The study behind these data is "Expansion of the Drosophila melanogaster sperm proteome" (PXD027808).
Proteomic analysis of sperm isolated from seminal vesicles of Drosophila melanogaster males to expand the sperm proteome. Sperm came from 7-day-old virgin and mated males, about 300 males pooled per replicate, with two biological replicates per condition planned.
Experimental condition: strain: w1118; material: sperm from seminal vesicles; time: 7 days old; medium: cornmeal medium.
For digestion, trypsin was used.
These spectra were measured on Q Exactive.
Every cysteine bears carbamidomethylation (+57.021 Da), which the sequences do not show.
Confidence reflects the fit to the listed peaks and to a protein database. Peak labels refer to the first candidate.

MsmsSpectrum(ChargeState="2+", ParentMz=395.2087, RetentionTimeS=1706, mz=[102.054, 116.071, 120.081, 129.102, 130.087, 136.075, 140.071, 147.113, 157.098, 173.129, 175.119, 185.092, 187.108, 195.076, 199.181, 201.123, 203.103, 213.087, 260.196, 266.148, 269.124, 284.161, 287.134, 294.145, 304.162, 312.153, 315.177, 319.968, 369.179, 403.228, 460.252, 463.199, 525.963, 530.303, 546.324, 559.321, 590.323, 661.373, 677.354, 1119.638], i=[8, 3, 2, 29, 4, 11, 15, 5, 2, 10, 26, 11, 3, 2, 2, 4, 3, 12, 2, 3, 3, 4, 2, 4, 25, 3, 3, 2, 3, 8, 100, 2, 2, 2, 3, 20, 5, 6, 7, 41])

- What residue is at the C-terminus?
  The residue is arginine (R).

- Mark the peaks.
  102.05 -> a1, 129.10 -> VG-CO internal, 157.10 -> VG internal, 173.13 -> TV-CO internal, 175.12 -> y1, 201.12 -> TV internal, 203.10 -> a2, 213.09 -> b2-H2O, 287.13 -> y2-NH3, 304.16 -> y2, 312.15 -> b3-H2O, 369.18 -> b4-H2O, 403.23 -> y3, 460.25 -> y4, 559.32 -> y5

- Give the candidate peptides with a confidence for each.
  ETVGVER
P(correct): 98%

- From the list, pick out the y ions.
  y1, y2, y3, y4 and y5.

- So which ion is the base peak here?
  Peak m/z 460.252 -> y4: the last 4 residues (GVER), charge 1+.